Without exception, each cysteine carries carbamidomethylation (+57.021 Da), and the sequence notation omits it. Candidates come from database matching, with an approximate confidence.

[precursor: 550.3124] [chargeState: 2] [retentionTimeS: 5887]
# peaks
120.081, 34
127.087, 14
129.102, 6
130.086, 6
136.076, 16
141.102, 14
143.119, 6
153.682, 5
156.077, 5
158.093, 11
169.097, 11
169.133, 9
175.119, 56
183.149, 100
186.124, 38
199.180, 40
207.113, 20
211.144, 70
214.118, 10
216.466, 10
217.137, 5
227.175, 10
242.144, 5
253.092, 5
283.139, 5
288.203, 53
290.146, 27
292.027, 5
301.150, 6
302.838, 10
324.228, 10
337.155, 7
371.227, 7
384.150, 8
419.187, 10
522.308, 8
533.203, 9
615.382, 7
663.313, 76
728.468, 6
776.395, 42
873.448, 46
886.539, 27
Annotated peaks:
175.12,y1
290.15,y2
419.19,y3
663.31,y5
776.40,y6
873.45,y7
227.18,b2
324.23,b3
158.09,y1-NH3
533.20,y4-NH3
199.18,a2
Ranked matches:
1. LIPLIMEDR (near certain)
Modified residues: none
Chemical formula: C49H86N12O14S
Calculated monoisotopic mass: 1098.6107 Da
Matched intensity: 38%
Backbone bonds with an ion: 6 of 8
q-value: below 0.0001
Protein's organism: Proteus mirabilis
Precursor neutral mass: 1098.610 Da
Order not shown by the fragments: I5-M6

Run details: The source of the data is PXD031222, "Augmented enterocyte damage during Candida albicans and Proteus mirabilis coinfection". Organisms in this study: Candida albicans and Proteus mirabilis HI4320. Digested with trypsin. Instrument for these spectra: Q Exactive HF.